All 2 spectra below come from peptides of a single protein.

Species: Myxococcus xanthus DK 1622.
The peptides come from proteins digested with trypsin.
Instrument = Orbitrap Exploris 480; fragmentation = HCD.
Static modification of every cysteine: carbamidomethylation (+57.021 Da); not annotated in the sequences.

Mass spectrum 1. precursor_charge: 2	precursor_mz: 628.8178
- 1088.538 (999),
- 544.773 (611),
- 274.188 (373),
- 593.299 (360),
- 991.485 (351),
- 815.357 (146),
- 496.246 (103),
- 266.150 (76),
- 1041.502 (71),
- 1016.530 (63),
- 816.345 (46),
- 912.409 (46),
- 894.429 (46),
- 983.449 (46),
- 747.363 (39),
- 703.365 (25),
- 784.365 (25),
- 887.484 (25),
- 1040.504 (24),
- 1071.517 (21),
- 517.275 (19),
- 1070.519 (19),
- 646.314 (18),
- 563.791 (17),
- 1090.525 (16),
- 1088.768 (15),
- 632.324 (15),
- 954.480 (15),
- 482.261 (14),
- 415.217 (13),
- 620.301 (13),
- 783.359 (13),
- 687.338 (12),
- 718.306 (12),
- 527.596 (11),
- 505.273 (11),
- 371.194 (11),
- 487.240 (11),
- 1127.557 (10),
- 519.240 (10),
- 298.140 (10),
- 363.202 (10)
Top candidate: APPPFTEQDVR
Match confidence: almost certain, 99%
Assignments:
- 1088.538 (999) "y9",
- 544.773 (611) "y9 2+",
- 274.188 (373) "y2",
- 593.299 (360) "y10 2+",
- 991.485 (351) "y8",
- 815.357 (146) "unassigned",
- 496.246 (103) "y8 2+",
- 266.150 (76) "b3",
- 1041.502 (71) "unassigned",
- 1016.530 (63) "unassigned",
- 816.345 (46) "unassigned",
- 912.409 (46) "unassigned",
- 894.429 (46) "y7",
- 983.449 (46) "b9",
- 747.363 (39) "y6",
- 703.365 (25) "unassigned",
- 784.365 (25) "unassigned",
- 887.484 (25) "unassigned",
- 1040.504 (24) "unassigned",
- 1071.517 (21) "y9-NH3",
- 517.275 (19) "y4",
- 1070.519 (19) "y9-H2O",
- 646.314 (18) "y5",
- 563.791 (17) "unassigned",
- 1090.525 (16) "unassigned",
- 1088.768 (15) "unassigned",
- 632.324 (15) "unassigned",
- 954.480 (15) "unassigned",
- 482.261 (14) "unassigned",
- 415.217 (13) "unassigned",
- 620.301 (13) "p-NH3 2+",
- 783.359 (13) "unassigned",
- 687.338 (12) "unassigned",
- 718.306 (12) "int PFTEQD",
- 527.596 (11) "unassigned",
- 505.273 (11) "unassigned",
- 371.194 (11) "unassigned",
- 487.240 (11) "y8-H2O 2+",
- 1127.557 (10) "unassigned",
- 519.240 (10) "unassigned",
- 298.140 (10) "unassigned",
- 363.202 (10) "b4"

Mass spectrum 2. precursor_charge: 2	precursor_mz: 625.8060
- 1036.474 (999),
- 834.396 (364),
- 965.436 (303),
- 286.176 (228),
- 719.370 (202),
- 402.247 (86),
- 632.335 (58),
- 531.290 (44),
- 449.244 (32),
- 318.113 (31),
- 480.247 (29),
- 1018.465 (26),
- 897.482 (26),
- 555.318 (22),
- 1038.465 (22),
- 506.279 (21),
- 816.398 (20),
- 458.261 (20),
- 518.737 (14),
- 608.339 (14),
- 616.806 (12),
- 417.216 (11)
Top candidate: TIAMDSTEGLGR
Match confidence: almost certain, 99%
Assignments:
- 1036.474 (999) "y10",
- 834.396 (364) "y8",
- 965.436 (303) "y9",
- 286.176 (228) "b3",
- 719.370 (202) "y7",
- 402.247 (86) "y4",
- 632.335 (58) "y6",
- 531.290 (44) "y5",
- 449.244 (32) "unassigned",
- 318.113 (31) "int AMD",
- 480.247 (29) "unassigned",
- 1018.465 (26) "y10-H2O",
- 897.482 (26) "unassigned",
- 555.318 (22) "unassigned",
- 1038.465 (22) "unassigned",
- 506.279 (21) "unassigned",
- 816.398 (20) "unassigned",
- 458.261 (20) "unassigned",
- 518.737 (14) "y10 2+",
- 608.339 (14) "unassigned",
- 616.806 (12) "p-H2O 2+",
- 417.216 (11) "b4"

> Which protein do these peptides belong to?
ATP synthase subunit beta (atpD, Q1CX36).

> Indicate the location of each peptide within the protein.
TIAMDSTEGLGR (64-75), APPPFTEQDVR (123-133).

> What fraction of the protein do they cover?
5% of the sequence (23 out of 481 residues).